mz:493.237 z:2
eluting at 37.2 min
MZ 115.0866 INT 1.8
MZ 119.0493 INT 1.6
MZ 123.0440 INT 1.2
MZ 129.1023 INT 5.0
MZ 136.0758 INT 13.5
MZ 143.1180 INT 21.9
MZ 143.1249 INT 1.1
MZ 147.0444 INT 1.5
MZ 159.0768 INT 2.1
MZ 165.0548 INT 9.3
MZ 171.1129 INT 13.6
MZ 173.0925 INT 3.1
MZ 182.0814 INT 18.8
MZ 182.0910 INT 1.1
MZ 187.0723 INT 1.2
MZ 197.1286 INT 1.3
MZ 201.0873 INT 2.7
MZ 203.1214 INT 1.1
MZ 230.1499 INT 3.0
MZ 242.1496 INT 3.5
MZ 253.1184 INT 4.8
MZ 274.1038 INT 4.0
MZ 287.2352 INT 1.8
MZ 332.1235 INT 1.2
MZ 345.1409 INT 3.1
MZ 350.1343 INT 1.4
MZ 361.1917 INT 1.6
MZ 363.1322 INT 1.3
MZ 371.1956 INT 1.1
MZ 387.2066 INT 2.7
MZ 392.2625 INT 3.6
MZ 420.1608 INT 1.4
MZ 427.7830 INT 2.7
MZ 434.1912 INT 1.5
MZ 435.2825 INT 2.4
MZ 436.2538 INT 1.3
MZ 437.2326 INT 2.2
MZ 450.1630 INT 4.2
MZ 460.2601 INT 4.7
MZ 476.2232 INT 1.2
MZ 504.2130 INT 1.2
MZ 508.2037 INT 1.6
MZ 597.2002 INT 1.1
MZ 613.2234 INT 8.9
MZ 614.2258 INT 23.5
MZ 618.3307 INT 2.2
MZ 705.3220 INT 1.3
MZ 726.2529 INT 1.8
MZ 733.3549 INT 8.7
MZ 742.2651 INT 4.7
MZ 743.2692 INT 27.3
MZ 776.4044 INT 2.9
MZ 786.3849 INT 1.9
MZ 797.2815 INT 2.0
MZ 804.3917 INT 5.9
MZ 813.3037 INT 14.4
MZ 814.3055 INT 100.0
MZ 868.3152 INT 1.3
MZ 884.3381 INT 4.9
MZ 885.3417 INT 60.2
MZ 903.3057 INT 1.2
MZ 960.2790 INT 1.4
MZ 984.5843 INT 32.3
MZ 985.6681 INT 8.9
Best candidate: TKMVSADAY 90%
Chemical formula: C42H68N10O15S | Intensity explained: 14% | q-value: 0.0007
Assignments: y1 182.08, y2 253.12, b2 230.15, b3 361.19, b4 460.26, b6 618.33, b7 733.35, b8 804.39, y3-H2O 350.13, y5-H2O 508.20, b8-H2O 786.38, immonium Y 136.08

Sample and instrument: Species sampled: Homo sapiens. Was there a digestion step? No, the peptides were measured without protease treatment. Spectra from Orbitrap Ascend.